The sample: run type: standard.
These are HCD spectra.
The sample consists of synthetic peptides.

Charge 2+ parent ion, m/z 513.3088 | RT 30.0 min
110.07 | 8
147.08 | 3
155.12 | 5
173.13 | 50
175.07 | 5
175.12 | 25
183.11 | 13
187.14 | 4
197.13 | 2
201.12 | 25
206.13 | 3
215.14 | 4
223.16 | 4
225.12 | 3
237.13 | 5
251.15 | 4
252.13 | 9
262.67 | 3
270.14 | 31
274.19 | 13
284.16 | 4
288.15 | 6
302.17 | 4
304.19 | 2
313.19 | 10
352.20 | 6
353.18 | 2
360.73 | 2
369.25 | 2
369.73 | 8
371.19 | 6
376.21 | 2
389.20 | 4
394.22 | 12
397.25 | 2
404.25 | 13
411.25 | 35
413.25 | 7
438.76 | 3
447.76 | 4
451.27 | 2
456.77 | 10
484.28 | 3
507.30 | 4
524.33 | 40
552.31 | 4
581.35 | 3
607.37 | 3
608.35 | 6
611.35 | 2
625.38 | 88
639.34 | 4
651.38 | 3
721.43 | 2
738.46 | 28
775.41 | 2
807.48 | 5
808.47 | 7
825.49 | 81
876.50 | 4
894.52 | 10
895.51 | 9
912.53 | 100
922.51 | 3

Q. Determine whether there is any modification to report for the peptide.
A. No modifications to list.

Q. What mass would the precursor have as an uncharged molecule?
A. 1024.603 Da, from (m/z − 1.00728) × 2.

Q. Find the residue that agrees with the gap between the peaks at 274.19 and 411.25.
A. The step is 137.06; histidine (H) has residue mass 137.06 and matches it.

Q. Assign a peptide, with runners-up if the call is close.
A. ISSLTLHVR
How sure: 0.99

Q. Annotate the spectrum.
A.
175.12	y1
274.19	y2
411.25	y3
524.33	y4
262.67	y4²⁺
625.38	y5
313.19	y5²⁺
738.46	y6
369.73	y6²⁺
825.49	y7
413.25	y7²⁺
912.53	y8
456.77	y8²⁺
201.12	b2
288.15	b3
394.22	y3-NH3
507.30	y4-NH3
607.37	y5-H2O
608.35	y5-NH3
304.19	y5-H2O²⁺
721.43	y6-NH3
360.73	y6-H2O²⁺
807.48	y7-H2O
808.47	y7-NH3
404.25	y7-H2O²⁺
894.52	y8-H2O
895.51	y8-NH3
447.76	y8-H2O²⁺
183.11	b2-H2O
270.14	b3-H2O
484.28	b5-H2O
173.13	a2
147.08	SS-CO internal
175.07	SS internal
187.14	LT-CO internal
197.13	LT-H2O internal
215.14	LT internal
223.16	LH-CO internal
237.13	HV internal
251.15	LH internal
284.16	SLT-H2O internal
302.17	SLT internal
352.20	TLH internal
389.20	SSLT internal
451.27	TLHV internal
110.07	Imm-H

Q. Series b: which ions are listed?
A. b2 and b3.

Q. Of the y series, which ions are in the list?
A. y1, y2, y3, y4, y5, y6, y7 and y8.

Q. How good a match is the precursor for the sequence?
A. m/z (calc) = 513.3087; error = +0.1 ppm.

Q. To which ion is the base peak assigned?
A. The peak at m/z 912.53 is assigned to y8, which represents the last 8 residues (SSLTLHVR), charge 1+.